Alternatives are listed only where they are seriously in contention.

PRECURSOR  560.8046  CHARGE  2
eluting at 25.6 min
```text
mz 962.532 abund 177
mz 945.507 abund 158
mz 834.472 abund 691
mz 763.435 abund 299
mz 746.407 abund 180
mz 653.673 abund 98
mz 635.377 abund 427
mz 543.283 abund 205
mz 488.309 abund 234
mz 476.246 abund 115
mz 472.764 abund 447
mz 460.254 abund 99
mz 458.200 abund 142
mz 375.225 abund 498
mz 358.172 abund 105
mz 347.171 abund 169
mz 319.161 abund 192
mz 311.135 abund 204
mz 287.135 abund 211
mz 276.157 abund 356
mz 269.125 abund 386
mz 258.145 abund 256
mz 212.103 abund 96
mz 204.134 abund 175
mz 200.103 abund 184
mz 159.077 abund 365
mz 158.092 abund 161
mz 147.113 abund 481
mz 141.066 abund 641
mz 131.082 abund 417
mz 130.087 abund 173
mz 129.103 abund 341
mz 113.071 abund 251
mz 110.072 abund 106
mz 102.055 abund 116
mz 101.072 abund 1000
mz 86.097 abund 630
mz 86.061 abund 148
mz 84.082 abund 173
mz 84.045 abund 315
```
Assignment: GTQAQFIVEK
Assignment confidence: almost certain
Elemental formula: C50H81N13O16
Theoretical neutral mass: 1119.5924 Da
Share of listed intensity explained: 82%
Cleavages seen: 8 of 9
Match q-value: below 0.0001
Protein: Adenylate kinase (adk, Q7N0P5)
Residues: 14-23
Residues the ladder does not order: G1-T2
Marked peaks:
- y1, 147.113
- y2, 276.157
- y3, 375.225
- y4, 488.309
- y5, 635.377
- y6, 763.435
- y7, 834.472
- y8, 962.532
- b2, 159.077
- b3, 287.135
- b4, 358.172
- y1-H2O, 129.103
- y1-NH3, 130.087
- y2-H2O, 258.145
- y8-NH3, 945.507
- y8-H2O^2, 472.764
- b2-H2O, 141.066
- b3-H2O, 269.125
- a2, 131.082
- int QA, 200.103
- int AQF, 347.171
- int AQFI, 460.254
- imm E-H2O, 84.045
- imm K-NH3, 84.082
- imm L/I, 86.097
- imm Q, 101.072
- imm E, 102.055

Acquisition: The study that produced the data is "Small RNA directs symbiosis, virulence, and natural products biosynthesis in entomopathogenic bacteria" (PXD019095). Origin (species): Photorhabdus laumondii. Proteolysis was carried out with trypsin. Instrument | Q Exactive.